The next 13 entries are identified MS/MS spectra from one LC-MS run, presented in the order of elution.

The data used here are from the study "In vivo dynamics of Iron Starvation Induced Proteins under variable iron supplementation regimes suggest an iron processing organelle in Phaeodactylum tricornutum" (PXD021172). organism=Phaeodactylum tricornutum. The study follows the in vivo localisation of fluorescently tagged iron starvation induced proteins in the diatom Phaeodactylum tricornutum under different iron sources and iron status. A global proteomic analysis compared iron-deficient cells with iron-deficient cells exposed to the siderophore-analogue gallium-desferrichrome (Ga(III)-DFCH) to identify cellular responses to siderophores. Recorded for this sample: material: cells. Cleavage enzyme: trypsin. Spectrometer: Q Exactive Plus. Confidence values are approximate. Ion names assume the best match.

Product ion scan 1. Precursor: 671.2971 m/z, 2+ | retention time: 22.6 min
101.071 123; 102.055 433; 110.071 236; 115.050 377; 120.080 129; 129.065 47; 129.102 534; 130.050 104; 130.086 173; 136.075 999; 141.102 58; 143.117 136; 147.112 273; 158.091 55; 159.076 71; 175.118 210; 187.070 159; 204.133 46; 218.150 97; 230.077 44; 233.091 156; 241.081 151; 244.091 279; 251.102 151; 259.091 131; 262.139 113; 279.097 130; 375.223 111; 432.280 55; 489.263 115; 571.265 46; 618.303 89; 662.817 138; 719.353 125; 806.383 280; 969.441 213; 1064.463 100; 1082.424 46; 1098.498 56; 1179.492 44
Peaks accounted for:
mz,ion
147.112,y1 +K
262.139,y2 +D
375.223,y3 +L
489.263,y4 +N
618.303,y5 +E
719.353,y6 +T
806.383,y7 +S
969.441,y8 +Y
1098.498,y9 +E
115.050,b2 +GG
244.091,b3 +E
129.102,y1-18
130.086,y1-17
159.076,internal GE-28
187.070,internal GE
233.091,internal YS-18
241.081,internal EE-18
251.102,internal YS
259.091,internal EE
102.055,immonium E
136.075,immonium Y
ID: GGEEYSTENLDK (0.99)
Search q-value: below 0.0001
Taxon: Phaeodactylum tricornutum

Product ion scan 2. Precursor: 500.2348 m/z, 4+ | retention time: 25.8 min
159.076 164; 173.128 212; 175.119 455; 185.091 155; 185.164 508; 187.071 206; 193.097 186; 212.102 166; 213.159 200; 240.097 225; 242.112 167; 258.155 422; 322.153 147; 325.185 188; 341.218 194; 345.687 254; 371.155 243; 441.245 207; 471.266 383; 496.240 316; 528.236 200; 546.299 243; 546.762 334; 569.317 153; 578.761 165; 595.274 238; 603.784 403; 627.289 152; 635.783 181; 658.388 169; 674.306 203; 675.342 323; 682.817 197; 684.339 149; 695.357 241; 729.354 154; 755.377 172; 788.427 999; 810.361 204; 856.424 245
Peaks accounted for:
mz,ion
175.119,y1 +R
322.153,y2 +M[Oxidation]
528.236,y7^2+
578.761,y8^2+ +T
635.783,y9^2+ +N
441.245,b5
258.155,y2-64
496.240,y7-64^2+
546.762,y8-64^2+
603.784,y9-64^2+
ID: KAPSGEGTNTWDRFEM[Oxidation]R (0.90)
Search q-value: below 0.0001
Taxon: Phaeodactylum tricornutum

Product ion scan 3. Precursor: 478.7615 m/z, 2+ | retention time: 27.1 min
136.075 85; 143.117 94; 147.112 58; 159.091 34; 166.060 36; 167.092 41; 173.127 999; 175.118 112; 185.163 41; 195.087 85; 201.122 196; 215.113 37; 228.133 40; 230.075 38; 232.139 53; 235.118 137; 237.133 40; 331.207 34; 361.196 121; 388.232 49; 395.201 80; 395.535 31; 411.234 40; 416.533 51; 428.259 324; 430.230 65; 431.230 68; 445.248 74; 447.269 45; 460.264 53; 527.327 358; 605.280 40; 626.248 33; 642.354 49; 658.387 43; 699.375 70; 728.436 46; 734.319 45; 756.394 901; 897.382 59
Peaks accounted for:
mz,ion
175.118,y1 +R
232.139,y2 +G
331.207,y3 +V
428.259,y4 +P
527.327,y5 +V
642.354,y6 +D
699.375,y7 +G
756.394,y8 +G
201.122,b2 +SL
215.113,y2-17
411.234,y4-17
173.127,a2
228.133,internal LGG
230.075,internal GGD
ID: SLGGDVPVGR (0.99)
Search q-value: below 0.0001
Taxon: Phaeodactylum tricornutum

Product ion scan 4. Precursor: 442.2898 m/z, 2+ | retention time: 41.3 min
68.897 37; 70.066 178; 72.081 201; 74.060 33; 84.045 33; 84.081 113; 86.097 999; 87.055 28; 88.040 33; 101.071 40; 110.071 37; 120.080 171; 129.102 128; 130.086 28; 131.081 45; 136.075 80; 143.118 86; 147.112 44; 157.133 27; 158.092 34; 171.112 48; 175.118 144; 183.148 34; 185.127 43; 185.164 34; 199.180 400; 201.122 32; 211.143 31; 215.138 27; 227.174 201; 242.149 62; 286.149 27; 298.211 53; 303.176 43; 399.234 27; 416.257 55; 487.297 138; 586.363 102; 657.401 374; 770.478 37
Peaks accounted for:
mz,ion
175.118,y1 +R
303.176,y3 +GA
416.257,y4 +L
487.297,y5 +A
586.363,y6 +V
657.401,y7 +A
770.478,y8 +L
227.174,b2 +LL
298.211,b3 +A
158.092,y1-17
286.149,y3-17
399.234,y4-17
199.180,a2
143.118,internal AV-28
157.133,internal LA-28
171.112,internal AV
185.127,internal LA
242.149,internal AVA
72.081,immonium V
86.097,immonium L/I
ID: LLAVALGAR (0.99)
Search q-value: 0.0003
Taxon: Phaeodactylum tricornutum

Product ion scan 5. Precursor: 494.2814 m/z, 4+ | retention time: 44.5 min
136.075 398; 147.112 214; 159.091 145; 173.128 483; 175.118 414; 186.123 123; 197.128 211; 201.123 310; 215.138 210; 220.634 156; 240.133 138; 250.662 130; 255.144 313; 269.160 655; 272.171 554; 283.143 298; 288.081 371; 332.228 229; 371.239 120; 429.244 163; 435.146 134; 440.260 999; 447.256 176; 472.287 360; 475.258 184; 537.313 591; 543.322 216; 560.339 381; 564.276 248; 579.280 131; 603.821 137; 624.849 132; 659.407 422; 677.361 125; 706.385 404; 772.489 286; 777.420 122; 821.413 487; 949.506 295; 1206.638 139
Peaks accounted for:
mz,ion
175.118,y1 +R
272.171,y2 +P
371.239,y3 +V
186.123,y3^2+
472.287,y4 +T
543.322,y5 +A
706.385,y6 +Y
821.413,y7 +D
949.506,y8 +K
475.258,y8^2+
624.849,y11^2+ +SIV
255.144,y2-17
240.133,b2-17
136.075,immonium Y
ID: QKLDQLSIVKDYATVPR (0.99)
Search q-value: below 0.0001
Taxon: Phaeodactylum tricornutum
Apparently also in the isolation window: AKQTVEIDGDFLVLDGKK, 4+, precursor 494.77. Ions: y1 147.112, y3 332.228, b4 429.244, y4 447.256, y5 560.339, y6 659.407, y7 772.489, y11 1206.638

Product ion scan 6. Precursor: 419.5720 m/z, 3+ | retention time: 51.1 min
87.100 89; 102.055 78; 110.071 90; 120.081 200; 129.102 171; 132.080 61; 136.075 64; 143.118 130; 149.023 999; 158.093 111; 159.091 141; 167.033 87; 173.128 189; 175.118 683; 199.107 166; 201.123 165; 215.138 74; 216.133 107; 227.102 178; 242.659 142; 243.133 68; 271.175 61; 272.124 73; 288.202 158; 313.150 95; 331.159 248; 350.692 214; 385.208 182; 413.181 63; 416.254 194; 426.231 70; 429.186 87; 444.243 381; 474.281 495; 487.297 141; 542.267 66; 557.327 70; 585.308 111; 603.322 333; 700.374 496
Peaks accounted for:
mz,ion
175.118,y1 +R
288.202,y2 +L
474.281,y3 +W
603.322,y4 +E
700.374,y5 +P
350.692,y5^2+
216.133,b2 +SK
331.159,b3 +D
444.243,b4 +I
557.327,b5 +L
158.093,y1-17
271.175,y2-17
585.308,y4-18
199.107,b2-17
313.150,b3-18
426.231,b4-18
227.102,internal PE
413.181,internal PEW
102.055,immonium E
159.091,immonium W
ID: SKDILPEWLR (0.99)
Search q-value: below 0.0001
Taxon: Phaeodactylum tricornutum

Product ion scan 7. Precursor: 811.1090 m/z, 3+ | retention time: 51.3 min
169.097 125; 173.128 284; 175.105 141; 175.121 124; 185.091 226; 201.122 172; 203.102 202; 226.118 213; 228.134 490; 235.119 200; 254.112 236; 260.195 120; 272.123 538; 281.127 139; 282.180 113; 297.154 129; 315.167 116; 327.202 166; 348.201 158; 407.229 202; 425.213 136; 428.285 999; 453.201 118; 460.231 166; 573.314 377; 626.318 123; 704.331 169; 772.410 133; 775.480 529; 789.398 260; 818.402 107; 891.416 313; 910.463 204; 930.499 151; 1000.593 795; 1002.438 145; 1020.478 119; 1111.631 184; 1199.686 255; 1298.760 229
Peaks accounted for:
mz,ion
260.195,y2 +LK
428.285,y4 +PA
775.480,y7 +PHI
1000.593,y9 +PQ
1199.686,y11 +AQ
1298.760,y12 +V
203.102,b2 +TT
1020.478,b10
1111.631,y10-17
185.091,b2-18
272.123,b3-18
175.105,a2
169.097,internal PA
173.128,internal SI-28
201.122,internal SI
226.118,internal QP
228.134,internal IN
235.119,internal PH
282.180,internal IPA
297.154,internal AQP
315.167,internal SIN
348.201,internal PHI
425.213,internal AQPQ
460.231,internal PQPH
573.314,internal PQPHI
ID: TTSINFQGNGIVAQPQPHIPALK (0.90)
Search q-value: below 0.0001
Taxon: Phaeodactylum tricornutum

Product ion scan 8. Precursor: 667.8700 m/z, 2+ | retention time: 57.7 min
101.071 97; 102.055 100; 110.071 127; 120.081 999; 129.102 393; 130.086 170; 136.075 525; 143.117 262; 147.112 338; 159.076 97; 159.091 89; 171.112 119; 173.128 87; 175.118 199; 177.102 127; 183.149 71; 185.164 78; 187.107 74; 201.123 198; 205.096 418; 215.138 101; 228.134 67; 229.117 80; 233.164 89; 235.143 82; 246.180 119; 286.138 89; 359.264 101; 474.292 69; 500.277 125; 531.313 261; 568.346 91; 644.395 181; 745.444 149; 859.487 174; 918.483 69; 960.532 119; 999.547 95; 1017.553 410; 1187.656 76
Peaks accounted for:
mz,ion
147.112,y1 +K
246.180,y2 +V
359.264,y3 +I
474.292,y4 +D
531.313,y5 +G
644.395,y6 +L
745.444,y7 +T
859.487,y8 +N
960.532,y9 +T
1017.553,y10 +G
1187.656,y12 +GL
205.096,b2 +FG
129.102,y1-18
130.086,y1-17
999.547,y10-18
500.277,y10-18^2+
177.102,a2
143.117,internal GL-28
159.076,internal GT
171.112,internal GL
201.123,internal DI-28
215.138,internal TL
228.134,internal GLG
229.117,internal DI
286.138,internal LGD
120.081,immonium F
ID: FGLGTNTLGDIVK (0.99)
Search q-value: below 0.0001
Taxon: Phaeodactylum tricornutum

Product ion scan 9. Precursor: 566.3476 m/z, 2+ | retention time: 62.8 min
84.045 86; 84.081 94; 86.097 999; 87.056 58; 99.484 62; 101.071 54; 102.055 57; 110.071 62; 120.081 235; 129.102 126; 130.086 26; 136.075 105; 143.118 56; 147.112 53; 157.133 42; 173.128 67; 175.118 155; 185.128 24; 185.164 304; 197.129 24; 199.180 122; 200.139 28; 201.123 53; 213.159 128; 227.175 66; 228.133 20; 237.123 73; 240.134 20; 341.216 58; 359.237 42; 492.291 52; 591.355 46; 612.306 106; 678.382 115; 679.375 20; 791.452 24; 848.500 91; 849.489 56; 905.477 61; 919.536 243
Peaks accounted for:
mz,ion
175.118,y1 +R
492.291,y4 +GLF
591.355,y5 +V
678.382,y6 +S
848.500,y8 +GL
919.536,y9 +A
213.159,b2 +VL
341.216,b4 +AG
185.164,a2
157.133,internal LA-28
173.128,internal LS-28
185.128,internal LA
201.123,internal LS
86.097,immonium L/I
120.081,immonium F
ID: VLAGLSVGLFR (0.99)
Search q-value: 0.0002
Taxon: Phaeodactylum tricornutum

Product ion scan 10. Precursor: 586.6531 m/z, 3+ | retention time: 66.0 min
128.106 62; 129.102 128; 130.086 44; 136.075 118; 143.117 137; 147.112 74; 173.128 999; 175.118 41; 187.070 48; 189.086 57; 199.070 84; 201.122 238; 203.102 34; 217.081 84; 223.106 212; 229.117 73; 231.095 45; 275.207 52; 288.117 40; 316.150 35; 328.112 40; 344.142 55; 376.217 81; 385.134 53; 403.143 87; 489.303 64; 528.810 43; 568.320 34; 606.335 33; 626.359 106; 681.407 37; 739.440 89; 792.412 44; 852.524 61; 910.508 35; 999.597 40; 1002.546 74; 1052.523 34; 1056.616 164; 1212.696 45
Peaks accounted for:
mz,ion
147.112,y1 +K
376.217,y4 +SAA
489.303,y5 +L
626.359,y6 +H
739.440,y7 +L
852.524,y8 +L
999.597,y9 +F
1056.616,y10 +G
528.810,y10^2+
1212.696,y12 +GV
201.122,b2 +SI
316.150,b3 +D
129.102,y1-18
130.086,y1-17
173.128,a2
187.070,internal EG
189.086,internal DT-28
199.070,internal DT-18
203.102,internal TE-28
217.081,internal DT
229.117,internal ID
231.095,internal TE
288.117,internal TEG
403.143,internal DTEG
ID: SIDTEGVGFLLHLSAAK (0.99)
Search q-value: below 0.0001
Taxon: Phaeodactylum tricornutum

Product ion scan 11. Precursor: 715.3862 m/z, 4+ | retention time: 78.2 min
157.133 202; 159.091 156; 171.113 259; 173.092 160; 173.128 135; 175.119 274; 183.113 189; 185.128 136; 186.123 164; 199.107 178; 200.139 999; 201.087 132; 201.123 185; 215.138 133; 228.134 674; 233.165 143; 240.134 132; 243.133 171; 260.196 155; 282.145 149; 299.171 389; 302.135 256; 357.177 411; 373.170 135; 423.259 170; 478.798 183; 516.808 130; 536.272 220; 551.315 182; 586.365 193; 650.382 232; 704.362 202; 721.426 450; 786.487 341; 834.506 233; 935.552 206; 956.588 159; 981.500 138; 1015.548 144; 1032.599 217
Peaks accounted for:
mz,ion
260.196,y2 +LK
423.259,y3 +Y
551.315,y4 +Q
650.382,y5 +V
721.426,y6 +A
834.506,y7 +L
935.552,y8 +T
1032.599,y9 +P
516.808,y9^2+
228.134,b2 +NL
299.171,b3 +A
282.145,b3-17
200.139,a2
157.133,internal LA-28
171.113,internal AV
173.092,internal AT
185.128,internal LA
199.107,internal PT
201.087,internal EA
215.138,internal TI
302.135,internal ATE
373.170,internal ATEA
ID: NLATEAVLGSTIAHDSVFPTLAVQYLK (0.90)
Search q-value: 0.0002
Taxon: Phaeodactylum tricornutum

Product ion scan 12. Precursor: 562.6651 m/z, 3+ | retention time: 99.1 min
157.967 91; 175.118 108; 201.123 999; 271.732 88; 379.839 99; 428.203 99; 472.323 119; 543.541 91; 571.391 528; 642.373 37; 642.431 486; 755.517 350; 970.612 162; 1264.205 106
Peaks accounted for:
mz,ion
175.118,y1 +R
472.323,y4 +IAL
571.391,y5 +V
642.431,y6 +A
755.517,y7 +L
970.612,y9 +SQ
201.123,a2
ID: DLSSSLISQLAVIALR (0.90)
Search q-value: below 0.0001
Taxon: Phaeodactylum tricornutum

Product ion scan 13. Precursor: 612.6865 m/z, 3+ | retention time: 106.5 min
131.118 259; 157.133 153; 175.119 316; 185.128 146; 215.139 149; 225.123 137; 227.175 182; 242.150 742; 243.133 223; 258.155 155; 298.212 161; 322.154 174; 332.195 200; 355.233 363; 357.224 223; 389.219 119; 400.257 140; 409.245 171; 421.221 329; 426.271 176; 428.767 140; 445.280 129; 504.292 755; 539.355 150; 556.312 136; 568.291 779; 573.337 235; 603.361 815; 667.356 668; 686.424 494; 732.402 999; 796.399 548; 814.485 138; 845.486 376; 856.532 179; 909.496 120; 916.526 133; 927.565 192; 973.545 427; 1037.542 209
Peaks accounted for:
mz,ion
175.119,y1 +R
322.154,y2 +M[Oxidation]
421.221,y3 +V
568.291,y4 +F
667.356,y5 +V
796.399,y6 +E
1037.542,y9 +GAL
242.150,b2 +LQ
355.233,b3 +L
539.355,b5 +LA
686.424,b6 +F
856.532,b8 +IG
927.565,b9 +A
258.155,y2-64
357.224,y3-64
504.292,y4-64
603.361,y5-64
845.486,y7-64
916.526,y8-64
973.545,y9-64
732.402,y13-18^2+
225.123,b2-17
157.133,internal LA-28
185.128,internal LA
215.139,internal LE-28
227.175,internal LL
243.133,internal LE
298.212,internal LLA
332.195,internal LAF
389.219,internal AFIG
426.271,internal QLLA
445.280,internal LLAF
ID: LQLLAFIGALEVFVM[Oxidation]R (0.99)
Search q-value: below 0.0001
Taxon: Phaeodactylum tricornutum